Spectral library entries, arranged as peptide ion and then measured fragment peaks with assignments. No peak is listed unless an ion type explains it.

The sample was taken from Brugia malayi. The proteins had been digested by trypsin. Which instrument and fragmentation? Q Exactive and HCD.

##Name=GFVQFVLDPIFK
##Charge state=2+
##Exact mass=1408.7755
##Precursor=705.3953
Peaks
120.0807=100 = immonium F
504.3167=69 = y4
177.1018=50 = a2
294.1804=41 = y2
978.5634=37 = y8
205.0966=37 = b2
129.1020=31 = y1-H2O
183.1486=30 = internal PI-CO
228.1337=27 = internal VQ
831.4951=26 = y7
732.4263=25 = y6
211.1435=22 = internal PI
619.3426=19 = y5
304.1645=18 = b3
147.1124=17 = y1
130.0860=15 = y1-NH3
219.1486=12 = internal FV-CO
101.0711=10 = immonium Q
1106.6196=9 = y9
375.2022=9 = internal FVQ
358.2113=9 = internal PIF
544.8082=8 = y9-H2O++
248.1378=8 = internal QF-CO
247.1432=8 = internal FV
326.1696=8 = internal LDP
213.0864=7 = internal DP
276.1696=7 = a3
1089.5941=7 = y9-NH3
201.1229=7 = internal LD-CO
276.1337=6 = internal QF
579.2913=6 = b5
407.2641=5 = y3
229.1177=5 = internal LD
432.2227=4 = b4
562.2639=4 = b5-NH3
678.3597=4 = b6
185.0915=4 = internal DP-CO
553.8141=4 = y9++
Conf.: 99%

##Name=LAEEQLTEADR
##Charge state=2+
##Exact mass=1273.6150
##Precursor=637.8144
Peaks
175.1184=100 = y1
591.2709=85 = y5
157.1330=68 = a2
185.1279=68 = b2
704.3543=62 = y6
102.0550=46 = immonium E
832.4125=43 = y7
961.4547=41 = y8
361.1819=37 = y3
1090.5005=34 = y9
101.0710=31 = immonium Q
158.0918=26 = y1-NH3
490.2246=24 = y4
815.3854=22 = y7-NH3
314.1705=17 = b3
112.0868=15 = immonium R-NH3
1161.5294=12 = y10
629.3019=11 = precursor-NH3++
571.2695=11 = b5
273.1186=11 = y2-NH3
Conf.: 99%

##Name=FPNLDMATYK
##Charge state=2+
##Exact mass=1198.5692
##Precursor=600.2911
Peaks
120.0807=100 = immonium F
136.0754=25 = immonium Y
526.7565=15 = y9++
955.4531=11 = y8
147.1125=10 = y1
129.1021=9 = y1-H2O
130.0861=9 = y1-NH3
217.1332=6 = a2
728.3250=6 = y6
310.1754=6 = y2
841.4100=5 = y7
613.2997=5 = y5
245.1277=5 = b2
440.2128=4 = internal PNLD
411.2231=4 = y3
482.2591=4 = y4
Conf.: 99%

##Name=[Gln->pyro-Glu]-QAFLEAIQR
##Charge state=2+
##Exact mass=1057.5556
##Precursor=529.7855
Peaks
120.0804=100 = immonium F
487.2959=46 = y4
616.3377=42 = y5
175.1181=23 = y1
416.2592=14 = y3
233.1637=14 = internal FL-CO
303.1758=14 = y2
286.1497=13 = y2-NH3
243.1327=12 = internal LE
729.4205=10 = y6
415.2313=7 = a4
330.1430=7 = b3
443.2262=7 = b4
598.3291=6 = y5-H2O
101.0708=6 = immonium Q
215.1378=6 = internal LE-CO
155.0807=6 = a2
314.1692=5 = internal LEA
157.1327=5 = internal AI-CO
261.1583=5 = internal FL
572.2679=5 = b5
158.0917=4 = y1-NH3
302.1488=4 = a3
201.0861=4 = internal EA
102.0549=4 = immonium E
183.0756=3 = b2
242.1490=3 = internal IQ
173.0912=3 = internal EA-CO
185.1277=3 = internal AI
643.3082=2 = b6
390.2008=2 = internal FLE
Conf.: 99%

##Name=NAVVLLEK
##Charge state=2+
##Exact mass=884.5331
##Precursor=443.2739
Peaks
158.0918=100 = a2
601.3894=73 = y5
700.4575=56 = y6
258.1438=49 = y2-H2O
186.0866=46 = b2
502.3215=42 = y4
129.1019=41 = y1-H2O
389.2378=40 = y3
147.1123=39 = y1
213.1589=33 = internal VL
199.1435=31 = internal VV
276.1542=31 = y2
130.0859=30 = y1-NH3
285.1544=26 = b3
185.1641=24 = internal VL-CO
171.1486=22 = internal VV-CO
312.2268=20 = internal VVL
199.1798=19 = internal LL-CO
143.1174=14 = internal AV-CO
227.1747=13 = internal LL
243.1328=11 = internal LE
171.1122=11 = internal AV
268.1279=10 = b3-NH3
215.1382=10 = internal LE-CO
326.2425=9 = internal VLL
771.4930=9 = y7
270.1799=7 = internal AVV
455.2839=6 = internal VLLE
102.0550=6 = immonium E
169.0598=6 = b2-NH3
267.1433=6 = b3-H2O
356.2161=5 = internal LLE
434.2675=4 = precursor-H2O++
Conf.: 99%